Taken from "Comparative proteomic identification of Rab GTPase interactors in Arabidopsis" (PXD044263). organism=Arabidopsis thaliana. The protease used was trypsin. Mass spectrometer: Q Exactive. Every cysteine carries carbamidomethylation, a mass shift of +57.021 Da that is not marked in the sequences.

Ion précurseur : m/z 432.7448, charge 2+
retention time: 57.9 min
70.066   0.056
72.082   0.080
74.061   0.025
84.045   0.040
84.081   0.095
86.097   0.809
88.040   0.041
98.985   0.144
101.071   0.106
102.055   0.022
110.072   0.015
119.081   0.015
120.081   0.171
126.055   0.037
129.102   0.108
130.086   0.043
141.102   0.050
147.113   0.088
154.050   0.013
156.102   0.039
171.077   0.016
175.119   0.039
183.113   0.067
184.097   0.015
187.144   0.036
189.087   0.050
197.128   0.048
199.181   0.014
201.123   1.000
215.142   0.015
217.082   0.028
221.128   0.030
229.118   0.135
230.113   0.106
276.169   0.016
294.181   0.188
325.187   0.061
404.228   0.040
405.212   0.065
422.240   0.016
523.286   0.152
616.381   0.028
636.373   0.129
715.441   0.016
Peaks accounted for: y1 (147.113), y2 (294.181), y3 (422.240), y4 (523.286), y5 (636.373), b2 (229.118), y1-18 (129.102), y1-17 (130.086), y2-18 (276.169), y3-18 (404.228), y3-17 (405.212), a1 (88.040), a2 (201.123), internal TQ (230.113), imm T (74.061), imm Q-17 (84.045), imm K-17 (84.081), imm L/I (86.097), imm Q (101.071), imm F (120.081)
Matches:
1. DLLTQFK, probability 98%
Chemical formula: C40H65N9O12; Calculated monoisotopic mass: 863.4753 Da; Precursor mass error: -0.3 ppm; Matched intensity: 78%; Bond coverage: 5 of 6; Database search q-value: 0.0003; Measured neutral mass: 863.475 Da; Order not fixed by the main ion series: D1-L2